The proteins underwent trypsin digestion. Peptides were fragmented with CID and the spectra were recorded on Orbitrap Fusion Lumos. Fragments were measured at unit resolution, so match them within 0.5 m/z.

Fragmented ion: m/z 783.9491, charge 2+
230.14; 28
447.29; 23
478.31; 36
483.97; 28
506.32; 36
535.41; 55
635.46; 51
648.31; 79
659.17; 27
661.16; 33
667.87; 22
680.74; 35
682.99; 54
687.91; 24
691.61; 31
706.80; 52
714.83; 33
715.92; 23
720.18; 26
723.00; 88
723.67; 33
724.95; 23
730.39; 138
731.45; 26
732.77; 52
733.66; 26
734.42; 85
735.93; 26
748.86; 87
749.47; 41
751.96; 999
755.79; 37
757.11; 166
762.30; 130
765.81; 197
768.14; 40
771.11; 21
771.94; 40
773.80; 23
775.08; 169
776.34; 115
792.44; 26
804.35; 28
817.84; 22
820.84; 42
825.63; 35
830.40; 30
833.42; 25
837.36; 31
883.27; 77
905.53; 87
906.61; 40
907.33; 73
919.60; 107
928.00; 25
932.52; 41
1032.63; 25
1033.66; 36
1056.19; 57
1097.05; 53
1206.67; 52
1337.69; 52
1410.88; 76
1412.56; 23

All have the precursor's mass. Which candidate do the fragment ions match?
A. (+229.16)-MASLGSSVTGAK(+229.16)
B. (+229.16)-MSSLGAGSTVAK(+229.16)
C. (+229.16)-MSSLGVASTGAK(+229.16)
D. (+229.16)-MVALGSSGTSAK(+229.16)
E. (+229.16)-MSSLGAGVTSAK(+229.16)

(+229.16)-MSSLGAGVTSAK(+229.16), candidate E. b and y ions matched in the spectrum: 3 for A, 9 for B, 7 for C, 5 for D and 12 for E.

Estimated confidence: high
Annotated peaks: 447.29 is y2, 535.41 is b3, 635.46 is y4, 648.31 is b4, 734.42 is y5, 775.08 is p-18^2, 776.34 is b6, 833.42 is b7, 919.60 is y8, 932.52 is b8, 1032.63 is y9, 1033.66 is b9, 1206.67 is y11